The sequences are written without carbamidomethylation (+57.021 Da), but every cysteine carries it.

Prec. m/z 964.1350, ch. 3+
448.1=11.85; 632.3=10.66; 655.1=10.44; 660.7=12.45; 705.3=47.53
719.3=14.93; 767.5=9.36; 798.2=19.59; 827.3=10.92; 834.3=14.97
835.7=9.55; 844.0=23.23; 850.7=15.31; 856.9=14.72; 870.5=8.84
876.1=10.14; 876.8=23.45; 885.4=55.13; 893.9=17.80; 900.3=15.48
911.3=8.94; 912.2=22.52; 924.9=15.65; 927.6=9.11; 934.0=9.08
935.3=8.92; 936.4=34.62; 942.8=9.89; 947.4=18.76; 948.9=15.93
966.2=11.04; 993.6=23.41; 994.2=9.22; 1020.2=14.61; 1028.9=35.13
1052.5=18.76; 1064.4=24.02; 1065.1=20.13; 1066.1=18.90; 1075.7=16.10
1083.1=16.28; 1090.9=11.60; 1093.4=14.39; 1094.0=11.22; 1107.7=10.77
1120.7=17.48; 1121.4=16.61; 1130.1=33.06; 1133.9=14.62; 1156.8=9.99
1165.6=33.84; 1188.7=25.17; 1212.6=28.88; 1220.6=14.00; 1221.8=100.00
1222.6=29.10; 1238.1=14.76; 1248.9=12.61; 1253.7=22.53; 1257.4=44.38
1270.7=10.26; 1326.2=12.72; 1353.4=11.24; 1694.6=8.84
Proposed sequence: NLHLNIPIM(+15.99)SASM(+15.99)DTVTDAAMAIAMAR
Confidence: 99%
Modified residues: oxidation on M9 and oxidation on M13 | Elemental formula: C120H204N34O40S4 | Calculated mass: 2889.3857 Da | Error: -0.9 ppm | Explained intensity: 41% | Cleavages seen: 10 of 26 | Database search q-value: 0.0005 | Species: Trichococcus patagoniensis | Observed mass: 2889.383 Da | Residues the ladder does not order: N1-I6, P7-V16, M25-R27
Peak identities: 448.1 -> y(4), 632.3 -> y(6), 705.3 -> b(6), 834.3 -> y(8), 885.4 -> b(16)(2+), 936.4 -> b(17)(2+), 993.6 -> b(18)(2+), 1028.9 -> b(19)(2+), 1064.4 -> b(20)(2+), 1093.4 -> y(21)(2+), 1130.1 -> b(21)(2+), 1165.6 -> b(22)(2+), 1220.6 -> y(12) or b(11), 1221.8 -> b(23)(2+), 1257.4 -> b(24)(2+)

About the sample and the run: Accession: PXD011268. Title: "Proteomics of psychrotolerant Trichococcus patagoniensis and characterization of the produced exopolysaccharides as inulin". This one is from Trichococcus patagoniensis. Experimental condition: strain: DSM 18806T; material: cells; treatment: growth at 30 °C; extract: French press lysate, in-gel tryptic digest; fraction: gel slice b. Peptides were produced with trypsin as the protease. Tandem mass spectra were obtained on LTQ Orbitrap by means of CID fragmentation. Fragment m/z values are accurate only to about 0.5.